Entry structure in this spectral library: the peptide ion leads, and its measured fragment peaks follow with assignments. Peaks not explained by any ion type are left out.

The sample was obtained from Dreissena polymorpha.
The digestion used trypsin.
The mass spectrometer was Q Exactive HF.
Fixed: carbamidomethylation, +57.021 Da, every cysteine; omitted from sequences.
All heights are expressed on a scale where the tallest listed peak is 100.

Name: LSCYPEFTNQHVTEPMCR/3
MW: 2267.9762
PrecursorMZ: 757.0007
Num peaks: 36
173.128 18 a2
175.119 17 y1
183.113 4 b2-H2O
199.107 18 int. PE-CO
201.124 16 b2
227.103 30 int. PE
248.071 24 int. SC
296.106 67 int. CY-CO
318.123 8 y2-NH3
324.103 4 int. CY
335.150 5 y2
343.143 74 b3-H2O
361.155 25 b3
374.170 16 int. PEF
390.164 4 int. YPE
475.219 5 int. PEFT
515.233 5 y8++
546.218 14 y4-NH3
563.243 100 y4
678.301 4 y11-NH3++
686.809 11 y11++
692.287 17 y5
717.319 10 int. PEFTNQ
751.831 5 y12-NH3++
760.344 14 y12++
793.334 81 y6
824.861 5 y13++
864.884 15 y14-NH3++
873.388 49 y14++
892.401 62 y7
1029.462 54 y8
1140.503 5 y9-NH3
1157.524 12 y9
1271.564 16 y10
1519.685 9 y12
1745.773 4 y14
Assignment confidence: high

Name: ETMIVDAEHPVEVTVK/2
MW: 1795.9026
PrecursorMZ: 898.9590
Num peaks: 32
129.102 37 y1-H2O
130.086 26 y1-NH3
147.113 41 y1
203.103 7 a2
213.087 61 b2-H2O
217.137 20 int. MI-CO
231.098 43 b2
245.131 9 int. MI
246.181 11 y2
326.169 8 int. PVE
344.127 100 b3-H2O
347.229 33 y3
362.138 95 b3
425.241 8 int. PVEV
446.298 12 y4
447.228 12 a4
453.174 10 int. DAEH
457.212 26 b4-H2O
475.221 26 b4
556.283 6 b5-H2O
575.340 11 y5
661.850 22 y12++
674.402 8 y6
718.396 6 y13++
742.350 7 b7-H2O
771.462 100 y7
908.516 35 y8
1026.462 7 b9
1037.557 21 y9
1108.598 29 y10
1223.626 89 y11
1322.693 64 y12
Assignment confidence: high

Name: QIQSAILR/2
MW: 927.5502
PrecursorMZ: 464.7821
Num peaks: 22
84.045 17 imm Q-NH3
86.097 100 imm L/I
101.071 32 a1
112.087 3 imm R-NH3
158.093 5 y1-NH3
175.119 38 y1
214.155 32 a2
224.139 14 b2-H2O
225.123 13 b2-NH3
242.150 9 b2
271.177 5 y2-NH3
288.202 14 y2
335.205 8 y6-H2O++
352.199 3 b3-H2O
353.181 5 b3-NH3
401.288 9 y3
455.779 26 prec-H2O++
472.323 18 y4
559.357 49 y5
669.405 5 y6-H2O
670.389 13 y6-NH3
687.422 52 y6
Assignment confidence: high

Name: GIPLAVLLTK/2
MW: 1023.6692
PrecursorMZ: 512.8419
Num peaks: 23
72.081 8 imm V
74.061 10 imm T
84.081 22 imm K-NH3
86.097 93 imm L/I
129.102 28 y1-H2O
130.086 8 y1-NH3
143.118 85 a2
147.112 23 y1
171.113 12 b2
183.149 91 int. IP-CO
211.144 46 int. IP
248.160 23 y2
282.182 22 int. PLA
284.197 24 int. LAV
361.245 9 y3
381.249 27 b4
427.789 44 y8++
474.323 7 y4
494.334 11 int. PLAVL
573.396 7 y5
644.434 100 y6
757.516 54 y7
854.572 14 y8
Assignment confidence: high

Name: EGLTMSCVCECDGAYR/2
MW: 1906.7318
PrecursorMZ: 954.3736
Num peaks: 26
133.044 5 imm C(cam)
136.076 6 imm Y
175.119 20 y1
187.071 19 b2
205.100 5 int. TM-CO
215.139 6 int. LT
233.095 7 int. TM
248.070 5 int. SC
272.159 5 a3
282.143 5 b3-H2O
300.156 7 b3
383.192 42 b4-H2O
401.203 6 b4
466.241 67 y4
514.233 5 b5-H2O
581.267 7 y5
741.294 27 y6
870.342 18 y7
1013.350 7 y8-NH3
1030.373 84 y8
1129.440 43 y9
1289.479 44 y10
1358.482 6 y11-H2O
1376.499 100 y11
1507.556 38 y12
1608.576 16 y13
Assignment confidence: high